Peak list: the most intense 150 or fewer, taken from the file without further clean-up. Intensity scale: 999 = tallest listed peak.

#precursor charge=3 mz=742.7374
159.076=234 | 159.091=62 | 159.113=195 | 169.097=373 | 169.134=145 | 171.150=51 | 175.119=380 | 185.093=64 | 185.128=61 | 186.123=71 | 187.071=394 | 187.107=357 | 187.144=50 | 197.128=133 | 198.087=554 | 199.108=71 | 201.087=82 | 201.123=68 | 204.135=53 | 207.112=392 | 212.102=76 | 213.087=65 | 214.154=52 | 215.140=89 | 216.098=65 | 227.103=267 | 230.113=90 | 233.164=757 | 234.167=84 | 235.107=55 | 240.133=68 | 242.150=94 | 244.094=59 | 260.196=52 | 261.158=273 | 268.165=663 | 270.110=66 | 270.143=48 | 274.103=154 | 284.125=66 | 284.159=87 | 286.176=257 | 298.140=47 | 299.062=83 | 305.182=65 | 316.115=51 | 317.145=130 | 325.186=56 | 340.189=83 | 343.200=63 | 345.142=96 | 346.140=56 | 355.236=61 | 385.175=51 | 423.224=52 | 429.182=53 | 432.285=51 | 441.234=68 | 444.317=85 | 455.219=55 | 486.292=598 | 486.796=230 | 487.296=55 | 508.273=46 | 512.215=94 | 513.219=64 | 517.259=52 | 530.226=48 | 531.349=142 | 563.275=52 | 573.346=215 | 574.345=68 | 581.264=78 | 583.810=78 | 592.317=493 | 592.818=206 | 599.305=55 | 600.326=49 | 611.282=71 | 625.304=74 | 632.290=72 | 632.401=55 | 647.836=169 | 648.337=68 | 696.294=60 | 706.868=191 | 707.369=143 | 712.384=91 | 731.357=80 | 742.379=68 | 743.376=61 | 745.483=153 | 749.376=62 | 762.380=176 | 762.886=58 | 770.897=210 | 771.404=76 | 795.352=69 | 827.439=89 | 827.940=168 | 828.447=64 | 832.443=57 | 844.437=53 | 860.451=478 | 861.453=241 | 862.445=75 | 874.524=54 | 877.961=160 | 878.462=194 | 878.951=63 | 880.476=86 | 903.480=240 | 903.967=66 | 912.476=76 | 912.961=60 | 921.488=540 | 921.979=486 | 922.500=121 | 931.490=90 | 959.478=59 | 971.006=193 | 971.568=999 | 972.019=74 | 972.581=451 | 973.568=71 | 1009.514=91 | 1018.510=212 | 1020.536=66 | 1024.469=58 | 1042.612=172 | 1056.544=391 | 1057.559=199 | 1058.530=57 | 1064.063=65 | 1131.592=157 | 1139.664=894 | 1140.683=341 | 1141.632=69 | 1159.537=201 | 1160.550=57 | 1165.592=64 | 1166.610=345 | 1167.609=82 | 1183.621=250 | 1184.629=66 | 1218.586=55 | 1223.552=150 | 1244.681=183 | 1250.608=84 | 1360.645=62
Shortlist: {"VSVVSTLQTQPPMVADELRR": 0.99}
Molecular formula: C95H164N28O31S; Monoisotopic mass: 2225.1838 Da; Bonds covered: 11 of 19
Fragment annotation: 268.165 is b3-H2O+, 921.488 is y16++, 592.317 is y10++, 175.119 is y1+, 169.097 is b2-H2O+, 187.107 is b2+, 1166.610 is y10-NH3+, 286.176 is b3+, 1183.621 is y10+, 573.346 is y4+, 770.897 is y13++, 592.818 is y10++ isotope, 159.113 is a2+, 878.462 is y15++ isotope, 971.006 is y17++, 706.868 is y12++, 762.380 is y13-NH3++, 647.836 is y11-NH3++, 827.940 is y14++ isotope, 877.961 is y15++, 707.369 is y12++ isotope, 827.439 is y14++, 1167.609 is y10-NH3+ isotope, 912.476 is y16-H2O++, 771.404 is y13++ isotope, 611.282 is int(PPMVAD), 574.345 is y4+ isotope, 648.337 is y11-NH3++ isotope, 1184.629 is y10+ isotope, 1020.536 is y18++, 1064.063 is y19++, 828.447 is y14++ 2nd isotope, 912.961 is y16-NH3++, 762.886 is y13-NH3++ isotope, 316.115 is int(ADE)

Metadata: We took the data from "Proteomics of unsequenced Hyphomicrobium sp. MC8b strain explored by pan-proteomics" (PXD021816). Taxon: Hyphomicrobium sp. MC8b. Conditions of this sample: strain: MC8b; material: cells; medium: mineral minimal medium; time: exponential phase; genome: PRJEB40967. Peptides were generated by digestion with trypsin. What were the spectra measured on? Q Exactive HF.